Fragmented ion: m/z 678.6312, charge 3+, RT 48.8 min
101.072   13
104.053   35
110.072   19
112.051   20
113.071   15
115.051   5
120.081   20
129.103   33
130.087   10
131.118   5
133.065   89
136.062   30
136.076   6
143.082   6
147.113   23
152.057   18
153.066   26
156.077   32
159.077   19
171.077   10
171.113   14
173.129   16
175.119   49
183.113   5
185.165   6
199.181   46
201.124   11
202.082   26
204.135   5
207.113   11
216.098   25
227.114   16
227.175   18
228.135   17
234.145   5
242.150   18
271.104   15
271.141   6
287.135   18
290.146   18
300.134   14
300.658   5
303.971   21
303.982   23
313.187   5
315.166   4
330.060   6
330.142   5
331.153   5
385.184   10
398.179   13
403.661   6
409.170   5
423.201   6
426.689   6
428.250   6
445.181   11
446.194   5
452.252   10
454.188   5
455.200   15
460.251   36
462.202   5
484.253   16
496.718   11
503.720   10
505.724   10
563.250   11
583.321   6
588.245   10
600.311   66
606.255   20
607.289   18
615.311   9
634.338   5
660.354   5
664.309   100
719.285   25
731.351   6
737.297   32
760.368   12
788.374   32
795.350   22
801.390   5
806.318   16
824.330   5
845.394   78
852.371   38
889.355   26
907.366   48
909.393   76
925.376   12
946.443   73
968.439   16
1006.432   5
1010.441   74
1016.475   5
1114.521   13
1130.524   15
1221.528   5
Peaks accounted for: y1 +R at 175.12; y2 +D at 290.15; y4 +GL at 460.25; y5 +M[Oxidation] at 607.29; y6 +G at 664.31; y7 +M at 795.35; y7(2+) at 398.18; y8 +G at 852.37; y8(2+) at 426.69; y9 +G at 909.39; y9(2+) at 455.20; y10 +T at 1010.44; y10(2+) at 505.72; b2 +LG at 171.11; b3 +G at 228.14; b4 +S at 315.17; b5 +M[Oxidation] at 462.20; b7 +SG at 606.26; b8 +M at 737.30; b9 +S at 824.33; b10 +T at 925.38; y6-CH4SO at 600.31; y7-CH4SO at 731.35; y8-CH4SO at 788.37; y9-CH4SO at 845.39; y9-CH4SO(2+) at 423.20; y9-H2O(2+) at 446.19; y10-CH4SO at 946.44; y10-H2O(2+) at 496.72; b7-H2O at 588.25; b8-H2O at 719.29; b9-H2O at 806.32; b10-H2O at 907.37; b11-H2O at 1006.43; b14-H2O at 1221.53; internal-GGS at 202.08; internal-TGG at 216.10; Imm-M at 104.05
Assignment: LGGSM[Oxidation]SGMSTVTGGMGM[Oxidation]GLDR 99%
PTMs: oxidation on M5 and oxidation on M17
Chemical formula: C78H136N24O31S4
Theoretical neutral mass: 2032.8686 Da
Mass error: +1.5 ppm
Share of listed intensity explained: 54%
Protein: Isoform 3 of Myelin expression factor 2 (Myef2, Q8C854-1)
Position in protein: 426-446
Organism: Mus musculus
Stretches of unproven order: L1-G2, S6-G7, G18-L19

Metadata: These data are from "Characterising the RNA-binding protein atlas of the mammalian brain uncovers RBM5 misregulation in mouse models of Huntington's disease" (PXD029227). The analysed material came from Mus musculus. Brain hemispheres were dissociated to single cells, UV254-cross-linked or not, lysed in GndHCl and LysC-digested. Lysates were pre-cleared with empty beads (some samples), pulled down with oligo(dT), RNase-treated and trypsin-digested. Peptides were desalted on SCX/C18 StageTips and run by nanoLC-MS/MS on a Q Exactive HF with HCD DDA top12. Sample conditions: material: brain hemisphere dissociated cells; genotype: wild type (R6/2 littermate); treatment: UV cross-linked (254 nm); extract: oligo(dT) pull-down of RNA-bound peptides; method: Q Exactive HF, C18 nanoLC, DDA. The proteins were cleaved with trypsin. Fragmented using HCD.